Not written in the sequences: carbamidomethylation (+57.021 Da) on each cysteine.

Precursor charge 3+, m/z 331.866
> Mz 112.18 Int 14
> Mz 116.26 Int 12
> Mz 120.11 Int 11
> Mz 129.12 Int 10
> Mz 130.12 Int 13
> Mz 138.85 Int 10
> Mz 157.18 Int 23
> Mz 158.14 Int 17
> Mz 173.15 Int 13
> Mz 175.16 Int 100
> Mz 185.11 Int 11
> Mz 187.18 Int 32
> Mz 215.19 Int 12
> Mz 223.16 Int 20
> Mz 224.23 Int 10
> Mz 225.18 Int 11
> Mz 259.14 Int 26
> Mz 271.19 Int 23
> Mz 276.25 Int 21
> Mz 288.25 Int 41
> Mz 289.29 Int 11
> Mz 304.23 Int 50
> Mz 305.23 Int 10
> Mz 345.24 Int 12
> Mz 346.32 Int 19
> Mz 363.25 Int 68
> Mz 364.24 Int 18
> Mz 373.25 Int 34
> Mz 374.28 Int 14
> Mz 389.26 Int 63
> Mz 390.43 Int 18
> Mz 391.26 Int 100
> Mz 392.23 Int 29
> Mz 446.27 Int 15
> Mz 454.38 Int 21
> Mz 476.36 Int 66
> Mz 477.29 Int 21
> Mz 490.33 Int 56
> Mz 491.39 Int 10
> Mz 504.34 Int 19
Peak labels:
y1+	175.16
b3+	391.26
a3+	363.25
y3+	389.26
y4+	490.33
b2+	304.23
y2+	288.25
b3-H2O+	373.25
b3+ iso1	392.23
y1-H2O+	157.18
y2-NH3+	271.19
a2+	276.25
b4+	504.34
y3+ iso1	390.43
Imm-F	120.11
y4+ iso1	491.39
a1+	129.12
Candidate sequences: {"RFSLTTLR": "very strong, 99%"}
Elemental formula: C44H76N14O12; Theoretical neutral mass: 992.5767 Da; Explained intensity: 63%; Backbone bonds with an ion: 6 of 7; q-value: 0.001; Order not shown by the fragments: R1-F2

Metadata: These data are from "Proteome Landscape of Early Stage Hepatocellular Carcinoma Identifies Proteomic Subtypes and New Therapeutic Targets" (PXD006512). The sample was sourced from Homo sapiens. Protein cleavage by trypsin. The instrument was Orbitrap Fusion, and the fragmentation method was HCD. Fragments were measured at unit resolution, so match them within 0.5 m/z.